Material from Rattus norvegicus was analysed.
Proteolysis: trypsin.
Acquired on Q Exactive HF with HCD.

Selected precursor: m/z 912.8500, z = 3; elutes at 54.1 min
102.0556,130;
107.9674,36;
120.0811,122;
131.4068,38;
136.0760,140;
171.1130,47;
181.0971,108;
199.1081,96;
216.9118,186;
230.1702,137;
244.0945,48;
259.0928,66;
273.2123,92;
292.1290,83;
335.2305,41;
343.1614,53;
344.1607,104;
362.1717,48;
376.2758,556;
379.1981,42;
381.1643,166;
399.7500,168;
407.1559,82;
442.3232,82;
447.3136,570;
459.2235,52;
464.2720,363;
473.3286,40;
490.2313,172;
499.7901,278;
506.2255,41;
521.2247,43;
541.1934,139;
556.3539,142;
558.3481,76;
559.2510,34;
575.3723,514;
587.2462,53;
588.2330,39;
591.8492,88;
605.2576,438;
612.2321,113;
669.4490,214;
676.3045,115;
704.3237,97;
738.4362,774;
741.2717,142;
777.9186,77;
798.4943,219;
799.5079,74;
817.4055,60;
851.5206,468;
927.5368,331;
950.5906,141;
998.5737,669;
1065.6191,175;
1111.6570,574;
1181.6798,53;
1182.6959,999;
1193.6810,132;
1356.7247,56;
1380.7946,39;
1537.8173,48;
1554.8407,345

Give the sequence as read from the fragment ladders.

From precursor m/z 912.8500 and charge 3+, the neutral mass comes to 2735.528 Da.

y ladder, read from the C-terminal end, beginning with water plus a proton (19.018):
y1 376.2758: +357.2580 = K(+229.16)
y2 447.3136: +71.0378 = A
y3 575.3723: +128.0587 = Q
y4 738.4362: +163.0639 = Y
y5 851.5206: +113.0844 = L/I
y6 950.5906: +99.0700 = V
y7 1065.6191: +115.0285 = D
y8 1193.6810: +128.0619 = Q
y(n) 1554.8407: +361.1597 = a gap (residues unknown)
Last y ion to whole peptide (MH+): 1181.69 = a gap (residues unknown)

Starting from a proton (1.007), the b series reads from the N-terminus:
b2 442.3232: +441.3159 = possibly L/I + V, after taking off the terminal +229.16 (order not shown)
b4 669.4490: +227.1258 = possibly A + R, or L/I + N, or Q + V (order not shown)
b5 798.4943: +129.0453 = E
b6 927.5368: +129.0425 = E
b7 998.5737: +71.0369 = A
b8 1111.6570: +113.0833 = L/I
b9 1182.6959: +71.0389 = A
b11 1380.7946: +198.0987 = possibly P + T (order not shown)

b 1380.7946 plus y 1193.6810 differs from the neutral mass plus two protons by 163.07 = Y

From these steps alone: (441.3159 Da)(227.1258 Da)EEALA(198.0987 Da)YQDVLYQAK(tmt). Each L may be isoleucine.

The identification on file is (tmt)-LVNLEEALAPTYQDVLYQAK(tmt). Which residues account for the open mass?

Gap 441.3159 -> (tmt)-LV (441.315)
Gap 227.1258 -> NL (227.127)
Gap 198.0987 -> PT (198.100)
Peptide mass: 2735.515 Da (calculated).

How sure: almost certain
Interpreted peaks:
376.28: y1
447.31: y2
575.37: y3
738.44: y4
851.52: y5
950.59: y6
1065.62: y7
1193.68: y8
1554.84: y11
777.92: y11^2+
442.32: b2
669.45: b4
798.49: b5
927.54: b6
998.57: b7
1111.66: b8
1182.70: b9
1380.79: b11
558.35: y3-NH3
1537.82: y11-NH3
171.11: int PT-CO
181.10: int PT-H2O
199.11: int PT
244.09: int QD
259.09: int EE
292.13: int YQ
343.16: int QDV
344.16: int PTY-H2O
362.17: int PTY
407.16: int YQD
490.23: int PTYQ
506.23: int YQDV
605.26: int PTYQD
704.32: int PTYQDV
102.06: imm. E
136.08: imm. Y
230.17: whole tag